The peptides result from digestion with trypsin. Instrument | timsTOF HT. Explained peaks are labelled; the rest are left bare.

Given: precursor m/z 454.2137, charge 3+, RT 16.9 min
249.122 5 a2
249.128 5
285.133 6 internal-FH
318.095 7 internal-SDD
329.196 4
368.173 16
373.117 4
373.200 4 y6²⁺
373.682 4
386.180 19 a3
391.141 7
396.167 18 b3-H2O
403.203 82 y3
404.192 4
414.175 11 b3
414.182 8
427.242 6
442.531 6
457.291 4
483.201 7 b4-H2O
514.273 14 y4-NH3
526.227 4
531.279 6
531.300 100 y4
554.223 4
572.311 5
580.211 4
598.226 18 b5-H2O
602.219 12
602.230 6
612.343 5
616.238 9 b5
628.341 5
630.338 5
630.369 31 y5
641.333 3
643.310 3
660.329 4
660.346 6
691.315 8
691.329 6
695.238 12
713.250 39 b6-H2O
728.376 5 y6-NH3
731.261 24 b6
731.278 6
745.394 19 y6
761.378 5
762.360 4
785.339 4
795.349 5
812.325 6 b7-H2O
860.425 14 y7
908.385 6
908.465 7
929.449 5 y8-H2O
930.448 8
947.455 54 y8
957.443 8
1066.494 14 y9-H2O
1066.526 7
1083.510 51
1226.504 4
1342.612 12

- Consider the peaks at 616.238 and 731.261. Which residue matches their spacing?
  The gap amounts to 115.023; the matching residue is aspartate (D) at residue mass 115.027.

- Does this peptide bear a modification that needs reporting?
  Modifications to report: none.

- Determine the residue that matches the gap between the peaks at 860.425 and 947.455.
  The residue matching the gap of 87.030 is serine (S), residue mass 87.032.

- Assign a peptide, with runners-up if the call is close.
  {"EFHSDDVKNNR": "confident"}